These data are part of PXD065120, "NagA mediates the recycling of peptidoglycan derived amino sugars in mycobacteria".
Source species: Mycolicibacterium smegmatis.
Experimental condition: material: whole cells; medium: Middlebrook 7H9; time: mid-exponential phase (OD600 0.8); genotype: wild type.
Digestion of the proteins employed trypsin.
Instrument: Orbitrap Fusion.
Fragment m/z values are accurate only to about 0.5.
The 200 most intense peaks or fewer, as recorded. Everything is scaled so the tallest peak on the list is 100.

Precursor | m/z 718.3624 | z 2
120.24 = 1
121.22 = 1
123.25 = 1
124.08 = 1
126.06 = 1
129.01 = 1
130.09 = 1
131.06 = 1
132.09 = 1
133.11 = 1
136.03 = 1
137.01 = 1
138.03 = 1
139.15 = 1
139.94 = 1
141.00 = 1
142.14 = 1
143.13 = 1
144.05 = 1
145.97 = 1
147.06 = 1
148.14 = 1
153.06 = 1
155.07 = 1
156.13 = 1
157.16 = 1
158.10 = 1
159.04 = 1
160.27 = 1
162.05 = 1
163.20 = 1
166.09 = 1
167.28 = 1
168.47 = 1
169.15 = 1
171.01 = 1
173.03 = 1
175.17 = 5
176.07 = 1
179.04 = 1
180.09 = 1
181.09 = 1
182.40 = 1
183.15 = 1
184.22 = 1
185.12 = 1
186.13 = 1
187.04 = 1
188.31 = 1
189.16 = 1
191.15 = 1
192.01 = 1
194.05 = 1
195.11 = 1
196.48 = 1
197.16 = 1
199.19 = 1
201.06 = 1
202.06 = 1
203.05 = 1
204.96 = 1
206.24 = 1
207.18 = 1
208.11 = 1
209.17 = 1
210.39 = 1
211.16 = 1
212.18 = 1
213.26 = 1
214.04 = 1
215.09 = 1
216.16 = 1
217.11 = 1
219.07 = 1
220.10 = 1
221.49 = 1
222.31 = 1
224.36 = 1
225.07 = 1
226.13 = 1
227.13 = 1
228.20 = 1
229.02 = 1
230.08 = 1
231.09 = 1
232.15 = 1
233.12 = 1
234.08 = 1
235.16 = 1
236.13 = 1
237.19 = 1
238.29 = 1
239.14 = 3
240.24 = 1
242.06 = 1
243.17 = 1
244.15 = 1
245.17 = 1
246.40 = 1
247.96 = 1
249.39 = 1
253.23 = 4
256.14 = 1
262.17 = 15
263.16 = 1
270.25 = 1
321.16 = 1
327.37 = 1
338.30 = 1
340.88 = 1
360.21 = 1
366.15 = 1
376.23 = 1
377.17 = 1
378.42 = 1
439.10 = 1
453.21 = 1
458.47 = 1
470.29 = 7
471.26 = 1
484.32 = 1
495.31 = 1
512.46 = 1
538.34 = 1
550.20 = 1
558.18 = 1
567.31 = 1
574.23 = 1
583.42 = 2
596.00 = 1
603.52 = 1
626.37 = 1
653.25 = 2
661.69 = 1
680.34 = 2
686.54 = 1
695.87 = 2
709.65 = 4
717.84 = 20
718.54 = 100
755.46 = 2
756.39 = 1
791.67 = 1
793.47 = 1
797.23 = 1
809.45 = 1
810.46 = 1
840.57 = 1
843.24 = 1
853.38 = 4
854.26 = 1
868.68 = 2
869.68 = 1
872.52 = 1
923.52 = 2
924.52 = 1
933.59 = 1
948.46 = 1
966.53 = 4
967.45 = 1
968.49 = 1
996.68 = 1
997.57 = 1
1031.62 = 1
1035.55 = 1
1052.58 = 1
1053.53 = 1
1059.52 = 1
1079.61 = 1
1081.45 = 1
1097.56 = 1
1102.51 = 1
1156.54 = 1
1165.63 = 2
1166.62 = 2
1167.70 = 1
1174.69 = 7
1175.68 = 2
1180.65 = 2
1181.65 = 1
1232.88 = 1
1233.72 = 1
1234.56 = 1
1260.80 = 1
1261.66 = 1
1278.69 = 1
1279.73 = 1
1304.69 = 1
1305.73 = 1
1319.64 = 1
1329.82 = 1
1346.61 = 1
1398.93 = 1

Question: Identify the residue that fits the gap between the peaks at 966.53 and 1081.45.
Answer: The gap amounts to 114.92; the matching residue is aspartate (D) at residue mass 115.03.

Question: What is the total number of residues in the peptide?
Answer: Its length is 12 residues.

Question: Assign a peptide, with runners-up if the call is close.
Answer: VRVDLPYSEDSR (prob. 0.99)

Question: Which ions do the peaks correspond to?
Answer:
  175.17 y1 +R
  262.17 y2 +S
  377.17 y3 +D
  853.38 y7
  966.53 y8 +L
  1081.45 y9 +D
  1180.65 y10 +V
  256.14 b2 +VR
  470.29 b4 +VD
  583.42 b5 +L
  680.34 b6 +P
  1059.52 b9 +YSE
  1174.69 b10 +D
  1261.66 b11 +S
  157.16 y1-H2O
  158.10 y1-NH3
  244.15 y2-H2O
  245.17 y2-NH3
  360.21 y3-NH3
  948.46 y8-H2O
  239.14 b2-NH3
  338.30 b3-NH3
  453.21 b4-NH3
  1156.54 b10-H2O
  709.65 p-H2O 2+
  136.03 Y immonium
  471.26 b4 M+1
  854.26 y7 M+1
  967.45 y8 M+1
  1175.68 b10 M+1
  1181.65 y10 M+1

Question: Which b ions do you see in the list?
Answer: b2, b4, b5, b6, b9, b10 and b11.

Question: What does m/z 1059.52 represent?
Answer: Peak m/z 1059.52 -> b9: the first 9 residues (VRVDLPYSE), charge 1+.